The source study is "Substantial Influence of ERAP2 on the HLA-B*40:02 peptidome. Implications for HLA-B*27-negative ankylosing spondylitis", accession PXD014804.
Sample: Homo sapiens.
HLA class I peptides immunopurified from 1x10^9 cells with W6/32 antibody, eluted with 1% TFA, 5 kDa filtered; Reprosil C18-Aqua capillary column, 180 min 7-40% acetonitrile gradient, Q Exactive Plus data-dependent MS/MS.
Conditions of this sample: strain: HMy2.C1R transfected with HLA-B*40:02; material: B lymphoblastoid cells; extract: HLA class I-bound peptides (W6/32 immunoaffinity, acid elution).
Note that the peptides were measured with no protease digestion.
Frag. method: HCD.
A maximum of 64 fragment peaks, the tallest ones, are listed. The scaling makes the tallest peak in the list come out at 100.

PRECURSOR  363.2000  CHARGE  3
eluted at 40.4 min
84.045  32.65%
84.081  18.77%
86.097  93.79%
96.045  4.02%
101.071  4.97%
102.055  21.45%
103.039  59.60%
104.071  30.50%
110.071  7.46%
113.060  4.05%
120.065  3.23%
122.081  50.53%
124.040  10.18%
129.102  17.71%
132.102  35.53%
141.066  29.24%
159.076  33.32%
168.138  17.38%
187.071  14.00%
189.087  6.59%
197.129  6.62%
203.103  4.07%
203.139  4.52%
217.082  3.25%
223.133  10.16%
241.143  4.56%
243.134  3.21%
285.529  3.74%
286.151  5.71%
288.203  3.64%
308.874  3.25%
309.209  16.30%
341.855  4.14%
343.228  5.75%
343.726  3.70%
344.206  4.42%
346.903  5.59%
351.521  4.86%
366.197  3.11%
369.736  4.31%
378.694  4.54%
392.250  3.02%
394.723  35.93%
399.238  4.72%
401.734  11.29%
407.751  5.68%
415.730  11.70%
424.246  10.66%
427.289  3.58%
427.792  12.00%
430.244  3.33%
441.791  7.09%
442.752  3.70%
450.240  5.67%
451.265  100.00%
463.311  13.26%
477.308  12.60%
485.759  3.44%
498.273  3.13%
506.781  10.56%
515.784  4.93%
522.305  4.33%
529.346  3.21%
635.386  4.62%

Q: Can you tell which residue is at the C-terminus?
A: The residue is leucine or isoleucine (L/I).

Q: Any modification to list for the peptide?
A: Modifications to report: none.

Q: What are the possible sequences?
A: GESERQLRL
Conf.: 99%

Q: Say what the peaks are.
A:
132.102 y1
288.203 y2
529.346 y4
343.228 y5²⁺
407.751 y6²⁺
451.265 y7²⁺
515.784 y8²⁺
187.071 b2
399.238 y6-NH3²⁺
442.752 y7-NH3²⁺
506.781 y8-H2O²⁺
159.076 a2
84.045 imm. E-H2O
86.097 imm. L/I
101.071 imm. Q
102.055 imm. E

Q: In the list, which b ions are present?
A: b2.

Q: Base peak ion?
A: The signal at m/z 451.265 corresponds to y7²⁺, namely the last 7 residues (SERQLRL), charge 2+.

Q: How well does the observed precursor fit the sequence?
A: The calculated m/z comes out at 363.2000, for an error of 0.0 ppm.

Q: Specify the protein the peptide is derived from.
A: ATPase family AAA domain-containing protein 2B (ATAD2B, Q9ULI0), residues 481 to 489 (shared; other genes: 1).